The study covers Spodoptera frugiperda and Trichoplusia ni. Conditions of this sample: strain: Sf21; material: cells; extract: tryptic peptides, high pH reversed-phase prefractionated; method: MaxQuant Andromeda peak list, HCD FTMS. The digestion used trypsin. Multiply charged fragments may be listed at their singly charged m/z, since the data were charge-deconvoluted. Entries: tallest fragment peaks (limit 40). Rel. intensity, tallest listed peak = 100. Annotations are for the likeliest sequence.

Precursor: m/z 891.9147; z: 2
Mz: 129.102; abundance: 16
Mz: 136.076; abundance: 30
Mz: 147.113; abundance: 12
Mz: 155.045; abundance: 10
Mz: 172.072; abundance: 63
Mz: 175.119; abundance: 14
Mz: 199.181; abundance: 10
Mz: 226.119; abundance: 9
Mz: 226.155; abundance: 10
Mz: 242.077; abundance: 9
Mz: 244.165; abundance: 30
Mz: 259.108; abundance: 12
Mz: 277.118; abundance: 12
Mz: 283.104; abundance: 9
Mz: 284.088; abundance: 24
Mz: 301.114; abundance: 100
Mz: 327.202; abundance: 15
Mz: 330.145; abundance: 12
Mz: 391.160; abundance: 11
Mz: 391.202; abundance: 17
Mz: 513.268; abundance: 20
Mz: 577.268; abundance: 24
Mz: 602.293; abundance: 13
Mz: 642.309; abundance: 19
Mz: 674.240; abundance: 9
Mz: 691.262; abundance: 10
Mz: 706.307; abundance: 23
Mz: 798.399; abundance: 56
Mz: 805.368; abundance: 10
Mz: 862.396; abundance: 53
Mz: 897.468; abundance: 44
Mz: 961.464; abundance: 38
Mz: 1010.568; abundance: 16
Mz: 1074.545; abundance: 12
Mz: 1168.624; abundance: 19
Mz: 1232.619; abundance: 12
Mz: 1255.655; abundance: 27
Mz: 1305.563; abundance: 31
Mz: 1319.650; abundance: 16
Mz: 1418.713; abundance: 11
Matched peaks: y1 at 147.113, y2 at 244.165, y3 at 391.202, y5 at 577.268, y6 at 706.307, y7 at 805.368, y8 at 862.396, y9 at 961.464, y10 at 1074.545, y12 at 1232.619, y13 at 1319.650, b2 at 172.072, b3 at 301.114, y1-H2O at 129.102, y2-H2O at 226.155, y3-CH4SO at 327.202, y5-CH4SO at 513.268, y6-CH4SO at 642.309, y8-CH4SO at 798.399, y9-CH4SO at 897.468, y12-CH4SO at 1168.624, y13-CH4SO at 1255.655, y14-CH4SO at 1418.713, b2-NH3 at 155.045, b3-H2O at 283.104, b3-NH3 at 284.088, b7-H2O at 691.262, imm. Y at 136.076
First choice: NGEYSGTIVGVEGEM(+15.99)PK [confident, 99%]
PTMs: oxidation on M15 | Formula: C75H119N19O29S | Intensity explained: 82% | Bond coverage: 13 of 16 | Source protein: Uncharacterized protein LOC118263537 (LOC118263537, A0A9R0CWE0) | Position in protein: 196-212 | Protein's organism: Spodoptera frugiperda | Neutral mass: 1781.815 Da | Order not shown by the fragments: N1-G2, G6-T7, G13-E14